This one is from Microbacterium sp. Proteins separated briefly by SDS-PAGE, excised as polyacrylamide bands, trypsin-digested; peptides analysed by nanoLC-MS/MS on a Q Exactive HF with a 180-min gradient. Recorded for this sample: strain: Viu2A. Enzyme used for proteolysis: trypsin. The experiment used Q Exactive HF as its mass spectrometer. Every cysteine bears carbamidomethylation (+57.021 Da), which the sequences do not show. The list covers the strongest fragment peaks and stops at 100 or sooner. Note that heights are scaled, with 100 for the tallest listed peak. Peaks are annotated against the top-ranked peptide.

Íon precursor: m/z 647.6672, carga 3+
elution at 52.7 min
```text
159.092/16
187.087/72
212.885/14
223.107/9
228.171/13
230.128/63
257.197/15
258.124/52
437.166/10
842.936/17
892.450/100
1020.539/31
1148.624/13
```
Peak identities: y7 892.450, y8 +K 1020.539, y9 +K 1148.624, b2 +AW 258.124, a2 230.128, int VK 228.171, int KK 257.197, int SYGE 437.166, W immonium 159.092
Candidate sequences:
* AWSYGEVKKPETINYR [fairly confident, 90%]
Elemental formula: C89H133N23O26 | Precursor error: +0.3 ppm | Intensity explained: 74% | Backbone bonds with an ion: 4 of 15 | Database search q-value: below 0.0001 | Observed mass: 1939.980 Da | Order not shown by the fragments: A1-W2, S3-V7, P10-R16